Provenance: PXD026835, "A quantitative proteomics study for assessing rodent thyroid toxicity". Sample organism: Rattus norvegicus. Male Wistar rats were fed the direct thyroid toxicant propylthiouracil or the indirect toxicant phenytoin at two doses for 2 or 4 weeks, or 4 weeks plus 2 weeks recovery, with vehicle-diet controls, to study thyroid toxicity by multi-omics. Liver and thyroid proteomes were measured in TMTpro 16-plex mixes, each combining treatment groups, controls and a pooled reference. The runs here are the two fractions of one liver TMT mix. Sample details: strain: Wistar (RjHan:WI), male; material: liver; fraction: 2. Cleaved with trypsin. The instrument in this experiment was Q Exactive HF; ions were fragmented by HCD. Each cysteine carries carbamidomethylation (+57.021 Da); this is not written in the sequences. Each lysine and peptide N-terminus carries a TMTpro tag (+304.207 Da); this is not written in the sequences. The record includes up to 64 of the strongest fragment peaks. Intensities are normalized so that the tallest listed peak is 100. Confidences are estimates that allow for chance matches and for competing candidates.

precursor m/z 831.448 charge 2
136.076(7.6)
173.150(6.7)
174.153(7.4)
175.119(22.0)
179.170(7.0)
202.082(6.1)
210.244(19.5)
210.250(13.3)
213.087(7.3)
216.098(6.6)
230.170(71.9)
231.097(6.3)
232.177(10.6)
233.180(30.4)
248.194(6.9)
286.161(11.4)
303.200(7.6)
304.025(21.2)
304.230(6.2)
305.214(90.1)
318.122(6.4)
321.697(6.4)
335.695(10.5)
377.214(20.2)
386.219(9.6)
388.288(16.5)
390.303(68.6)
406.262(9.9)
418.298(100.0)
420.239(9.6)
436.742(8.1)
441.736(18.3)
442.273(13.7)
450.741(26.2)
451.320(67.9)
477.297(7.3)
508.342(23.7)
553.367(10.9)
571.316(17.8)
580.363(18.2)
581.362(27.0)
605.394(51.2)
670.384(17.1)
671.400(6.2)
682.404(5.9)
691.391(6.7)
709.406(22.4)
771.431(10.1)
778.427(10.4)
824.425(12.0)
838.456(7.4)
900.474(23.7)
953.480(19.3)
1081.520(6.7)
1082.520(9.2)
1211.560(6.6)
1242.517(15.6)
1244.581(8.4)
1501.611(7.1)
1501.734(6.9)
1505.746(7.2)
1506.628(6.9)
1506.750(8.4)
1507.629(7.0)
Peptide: IYEQDEEK
Confidence in the match: 0.99
Modifications: only the fixed ones
Molecular formula: C61[13C]14H118N12[15N]4O25
Theoretical neutral mass: 1660.8805 Da
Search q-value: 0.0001
Observed mass: 1660.881 Da
Order not shown by the fragments: E3-Q4
Peak annotations: 136.08 = imm(Y), 305.21 = tag ion, 390.30 = a1, 418.30 = b1, 451.32 = y1, 553.37 = a2, 580.36 = y2, 581.36 = b2, 682.40 = a3, 691.39 = y3-H2O, 709.41 = y3, 824.43 = y4, 838.46 = b4, 953.48 = b5, 1081.52 = y6, 1082.52 = b6, 1211.56 = b7, 1244.58 = y7